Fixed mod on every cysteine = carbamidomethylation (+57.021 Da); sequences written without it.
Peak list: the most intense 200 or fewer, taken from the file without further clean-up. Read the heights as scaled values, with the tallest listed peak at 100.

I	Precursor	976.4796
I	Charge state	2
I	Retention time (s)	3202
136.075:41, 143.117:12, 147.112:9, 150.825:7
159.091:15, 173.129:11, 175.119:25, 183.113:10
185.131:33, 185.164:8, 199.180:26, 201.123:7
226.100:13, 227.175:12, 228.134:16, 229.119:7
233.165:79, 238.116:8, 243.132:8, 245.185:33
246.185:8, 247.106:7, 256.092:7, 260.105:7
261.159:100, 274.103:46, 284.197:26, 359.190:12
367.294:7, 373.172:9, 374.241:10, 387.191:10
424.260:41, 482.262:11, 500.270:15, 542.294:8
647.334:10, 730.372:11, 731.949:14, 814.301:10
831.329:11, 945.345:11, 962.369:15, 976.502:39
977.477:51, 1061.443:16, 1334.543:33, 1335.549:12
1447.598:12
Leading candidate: MQDDNQVMVSEGIIFLI
Probability: 90%
Modified residues: none
Monoisotopic mass: 1950.9431 Da
Share of listed intensity explained: 19%
Backbone bonds with an ion: 7 of 16
Protein's organism: Homo sapiens
Residues the ladder does not order: M1-Q2, D3-V7, S10-G12, I14-F15
Labelled peaks: y2-H2O at 227.175, y2 at 245.185, b2 at 260.105, y3-H2O at 374.241, b7-NH3 at 814.301, b7 at 831.329, b8-NH3 at 945.345, b8 at 962.369, b9 at 1061.443, b12 at 1334.543, b12 isotope at 1335.549, b13 at 1447.598

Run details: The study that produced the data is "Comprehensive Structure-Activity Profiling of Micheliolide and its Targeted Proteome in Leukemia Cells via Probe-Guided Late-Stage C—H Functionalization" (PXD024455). Organism of origin: Homo sapiens. The digestion used trypsin. The mass spectrometer used was Q Exactive Plus, with HCD as the fragmentation method.